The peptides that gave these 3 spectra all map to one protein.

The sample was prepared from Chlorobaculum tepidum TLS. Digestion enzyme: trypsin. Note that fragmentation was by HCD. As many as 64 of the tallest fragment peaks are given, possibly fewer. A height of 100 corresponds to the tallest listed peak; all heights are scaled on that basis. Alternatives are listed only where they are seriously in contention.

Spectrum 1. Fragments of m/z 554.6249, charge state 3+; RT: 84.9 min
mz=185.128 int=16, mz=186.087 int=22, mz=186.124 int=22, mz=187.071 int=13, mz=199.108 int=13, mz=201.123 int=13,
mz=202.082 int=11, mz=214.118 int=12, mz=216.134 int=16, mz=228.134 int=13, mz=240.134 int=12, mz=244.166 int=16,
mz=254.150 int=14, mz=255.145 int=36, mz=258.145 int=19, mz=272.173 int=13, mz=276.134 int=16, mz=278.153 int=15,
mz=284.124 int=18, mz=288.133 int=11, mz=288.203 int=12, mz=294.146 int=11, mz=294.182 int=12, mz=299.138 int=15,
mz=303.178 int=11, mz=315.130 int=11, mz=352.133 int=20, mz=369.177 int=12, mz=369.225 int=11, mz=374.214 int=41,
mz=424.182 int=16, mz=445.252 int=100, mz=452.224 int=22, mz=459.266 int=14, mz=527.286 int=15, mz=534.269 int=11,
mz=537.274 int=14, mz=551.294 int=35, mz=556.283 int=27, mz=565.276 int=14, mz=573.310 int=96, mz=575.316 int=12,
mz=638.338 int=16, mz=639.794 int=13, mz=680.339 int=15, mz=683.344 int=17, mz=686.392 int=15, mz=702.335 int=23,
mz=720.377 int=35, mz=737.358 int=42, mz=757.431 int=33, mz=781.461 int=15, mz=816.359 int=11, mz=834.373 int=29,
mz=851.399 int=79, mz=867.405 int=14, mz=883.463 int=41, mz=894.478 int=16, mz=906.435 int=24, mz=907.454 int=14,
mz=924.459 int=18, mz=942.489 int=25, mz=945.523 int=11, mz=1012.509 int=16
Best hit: SKIINAEGEFQAAQR
Confidence: confident
Labelled peaks: y4 (445.252); y5 (573.310); y3 (374.214); y6 (720.377); y5-NH3 (556.283); b9 (942.489); y8 (906.435); b2 (216.134); b2-NH3 (199.108); y2 (303.178); NAE internal (315.130)

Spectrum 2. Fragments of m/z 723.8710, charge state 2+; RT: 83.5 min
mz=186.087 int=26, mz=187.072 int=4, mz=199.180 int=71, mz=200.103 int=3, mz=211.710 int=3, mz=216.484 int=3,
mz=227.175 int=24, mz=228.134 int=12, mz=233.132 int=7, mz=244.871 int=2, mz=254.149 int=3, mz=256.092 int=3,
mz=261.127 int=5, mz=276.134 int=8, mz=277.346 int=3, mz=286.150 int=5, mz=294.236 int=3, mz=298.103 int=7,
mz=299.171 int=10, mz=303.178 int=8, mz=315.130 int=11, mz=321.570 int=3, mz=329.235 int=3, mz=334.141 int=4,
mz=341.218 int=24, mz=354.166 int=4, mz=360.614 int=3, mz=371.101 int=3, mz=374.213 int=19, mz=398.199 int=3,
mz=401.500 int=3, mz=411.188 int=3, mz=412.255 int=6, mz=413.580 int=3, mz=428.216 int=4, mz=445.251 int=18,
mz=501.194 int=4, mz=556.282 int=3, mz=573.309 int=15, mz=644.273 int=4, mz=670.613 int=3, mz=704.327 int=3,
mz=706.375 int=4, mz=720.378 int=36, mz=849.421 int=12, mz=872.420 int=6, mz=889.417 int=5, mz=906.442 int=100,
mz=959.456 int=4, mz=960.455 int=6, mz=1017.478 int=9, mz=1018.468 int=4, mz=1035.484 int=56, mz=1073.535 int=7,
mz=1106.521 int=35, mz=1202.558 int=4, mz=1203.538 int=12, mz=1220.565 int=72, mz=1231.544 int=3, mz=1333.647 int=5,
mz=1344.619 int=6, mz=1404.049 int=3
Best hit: IINAEGEFQAAQR
Confidence: confident
Labelled peaks: y8 (906.442); y11 (1220.565); a2 (199.180); y9 (1035.484); y6 (720.378); y10 (1106.521); NA internal (186.087); b3 (341.218); b2 (227.175); y3 (374.213); y4 (445.251); y5 (573.309); y7 (849.421); y11-NH3 (1203.538); IN internal (228.134); NAE internal (315.130); INA internal (299.171); y9-H2O (1017.478); y2 (303.178); FQ internal (276.134); b10 (1073.535); b4 (412.255); y12 (1333.647); y8-NH3 (889.417); y2-NH3 (286.150); INAE internal (428.216); EG internal (187.072); y11-H2O (1202.558); GEF internal (334.141); y5-NH3 (556.282); QA internal (200.103)

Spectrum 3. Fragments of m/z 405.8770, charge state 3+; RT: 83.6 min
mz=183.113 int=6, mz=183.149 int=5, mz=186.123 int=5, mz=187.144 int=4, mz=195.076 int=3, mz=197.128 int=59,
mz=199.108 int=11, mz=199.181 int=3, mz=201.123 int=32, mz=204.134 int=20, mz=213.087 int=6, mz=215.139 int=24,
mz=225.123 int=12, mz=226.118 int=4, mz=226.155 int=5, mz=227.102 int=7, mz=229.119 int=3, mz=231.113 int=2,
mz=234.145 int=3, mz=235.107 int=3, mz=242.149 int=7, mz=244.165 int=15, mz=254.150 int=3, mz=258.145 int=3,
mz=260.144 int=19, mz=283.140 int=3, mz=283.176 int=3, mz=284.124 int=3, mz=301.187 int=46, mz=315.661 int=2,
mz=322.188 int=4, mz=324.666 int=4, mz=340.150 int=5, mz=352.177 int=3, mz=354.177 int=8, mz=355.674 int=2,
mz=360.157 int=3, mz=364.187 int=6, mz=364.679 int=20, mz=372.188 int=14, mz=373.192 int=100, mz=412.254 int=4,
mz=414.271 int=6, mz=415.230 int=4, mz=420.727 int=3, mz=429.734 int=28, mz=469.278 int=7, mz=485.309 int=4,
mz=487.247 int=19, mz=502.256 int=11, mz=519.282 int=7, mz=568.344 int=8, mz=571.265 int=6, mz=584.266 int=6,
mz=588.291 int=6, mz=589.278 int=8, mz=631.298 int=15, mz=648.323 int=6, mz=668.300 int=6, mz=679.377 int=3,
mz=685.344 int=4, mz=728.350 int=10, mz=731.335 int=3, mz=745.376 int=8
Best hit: EIDLPEGMRR
Confidence: confident
Labelled peaks: y6^2+ (373.192); ID-CO internal (201.123); y7^2+ (429.734); a2 (215.139); y6-NH3^2+ (364.679); y8^2+ (487.247); y4^2+ (260.144); y5-NH3 (631.298); b2-H2O (225.123); y4-NH3 (502.256); PE-CO internal (199.108); y6-NH3 (728.350); y6 (745.376); y4 (519.282); PE internal (227.102); y5 (648.323); y6-H2O^2+ (364.187); PEGMR internal (571.265); b3-H2O (340.150); y5^2+ (324.666); ID internal (229.119); y7-H2O^2+ (420.727); PEG internal (284.124); y5-H2O^2+ (315.661)
Looks chimeric with: GDKAPDFALPGK (3+, m/z 405.88): y2 (204.134); y3 (301.187); b4 (372.188); y4 (414.271); y5 (485.309); b6 (584.266); b7 (731.335)

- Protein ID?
  Protein QmcA (CT0796, Q8KE93).

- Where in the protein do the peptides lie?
  EIDLPEGMRR (161-170), SKIINAEGEFQAAQR (184-198), IINAEGEFQAAQR (186-198).

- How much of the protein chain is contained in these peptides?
  25 of the 249 residues, or 10%.